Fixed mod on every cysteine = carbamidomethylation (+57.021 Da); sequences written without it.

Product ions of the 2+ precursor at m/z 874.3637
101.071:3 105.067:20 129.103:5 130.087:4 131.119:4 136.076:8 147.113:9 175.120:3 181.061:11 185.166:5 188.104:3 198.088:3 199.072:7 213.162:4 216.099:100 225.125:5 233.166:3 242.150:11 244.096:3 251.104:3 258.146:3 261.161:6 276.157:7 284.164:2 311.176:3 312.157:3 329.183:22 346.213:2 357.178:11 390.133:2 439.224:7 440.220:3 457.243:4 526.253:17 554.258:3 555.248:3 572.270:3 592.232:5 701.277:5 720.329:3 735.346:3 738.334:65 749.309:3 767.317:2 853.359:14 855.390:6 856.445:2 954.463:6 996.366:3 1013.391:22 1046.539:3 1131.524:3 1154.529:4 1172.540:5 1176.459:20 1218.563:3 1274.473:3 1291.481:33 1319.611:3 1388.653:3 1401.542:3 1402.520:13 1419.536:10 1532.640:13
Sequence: SQLQDYCDPDSYEK
Assignment confidence: high, 99%
Alternative assignments: none close
Calculated monoisotopic mass: 1746.7043 Da
Backbone bonds with an ion: 11 of 13
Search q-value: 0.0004
Residues the ladder does not order: S1-Q2, P9-D10
What each peak is:
- imm. Q, 101.071
- y1-H2O, 129.103
- y1-NH3, 130.087
- imm. Y, 136.076
- y1, 147.113
- a2, 188.104
- b2-H2O, 198.088
- b2-NH3, 199.072
- b2, 216.099
- internal QL, 242.150
- internal QD, 244.096
- internal SY, 251.104
- y2-H2O, 258.146
- y2, 276.157
- b3-H2O, 311.176
- b3-NH3, 312.157
- b3, 329.183
- internal LQD, 357.178
- y3, 439.224
- b4-NH3, 440.220
- b4, 457.243
- y4, 526.253
- b5-H2O, 554.258
- b5-NH3, 555.248
- b5, 572.270
- internal PDSYE, 592.232
- y11-H2O^2, 701.277
- y6-H2O, 720.329
- y6, 738.334
- y7, 853.359
- y8-NH3, 996.366
- y8, 1013.391
- y9, 1176.459
- y10-NH3, 1274.473
- y10, 1291.481
- y11-H2O, 1401.542
- y11-NH3, 1402.520
- y11, 1419.536
- y12, 1532.640

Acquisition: Proteins were subjected to digestion with trypsin. Fragmentation by HCD.